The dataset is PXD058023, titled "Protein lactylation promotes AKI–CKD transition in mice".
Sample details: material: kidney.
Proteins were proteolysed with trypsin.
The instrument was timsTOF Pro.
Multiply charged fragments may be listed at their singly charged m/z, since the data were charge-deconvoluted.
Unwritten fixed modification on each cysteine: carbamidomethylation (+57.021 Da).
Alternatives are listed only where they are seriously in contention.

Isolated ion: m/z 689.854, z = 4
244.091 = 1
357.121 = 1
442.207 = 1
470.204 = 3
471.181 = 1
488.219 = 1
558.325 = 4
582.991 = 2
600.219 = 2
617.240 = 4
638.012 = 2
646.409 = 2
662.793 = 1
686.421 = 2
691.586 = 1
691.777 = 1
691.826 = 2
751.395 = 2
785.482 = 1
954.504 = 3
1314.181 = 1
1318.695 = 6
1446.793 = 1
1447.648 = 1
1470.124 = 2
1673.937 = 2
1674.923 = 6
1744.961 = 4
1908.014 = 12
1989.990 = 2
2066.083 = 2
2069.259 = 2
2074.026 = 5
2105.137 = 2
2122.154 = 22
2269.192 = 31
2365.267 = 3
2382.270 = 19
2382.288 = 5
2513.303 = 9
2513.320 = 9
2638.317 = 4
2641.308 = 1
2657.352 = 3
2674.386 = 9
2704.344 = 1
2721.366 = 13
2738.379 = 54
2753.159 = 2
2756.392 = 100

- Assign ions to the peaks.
  558.325 (y5), 686.421 (y6 +K), 785.482 (y7 +V), 1318.695 (y12), 1446.793 (y13 +K), 1673.937 (y15 +QV), 1744.961 (y16 +A), 1908.014 (y17 +Y), 954.504 (y17++), 2122.154 (y18 +K[+86.0368]), 2269.192 (y19 +M[+15.9949]), 2382.270 (y20 +L), 2513.320 (y21 +M), 1314.181 (y22++ +N), 244.091 (b2 +EN), 488.219 (b4 +ML), 2105.137 (y18-NH3), 2365.267 (y20-NH3), 357.121 (b3-H2O), 470.204 (b4-H2O), 617.240 (b5-H2O), 2756.392 (precursor)

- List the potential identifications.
  ENMLM[+15.9949]K[+86.0368]YAQVKPDGTYVKPLSNK
How sure: 0.90

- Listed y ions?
  y5, y6, y7, y12, y13, y15, y16, y17, y18, y19, y20, y21 and y22.

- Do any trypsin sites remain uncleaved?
  Zero.

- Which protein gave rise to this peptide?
  Peroxisomal acyl-coenzyme A oxidase 1 (Acox1, Q9R0H0), residues 250 to 272 (other genes whose proteins hold it: 2).

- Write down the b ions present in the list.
  b2 and b4.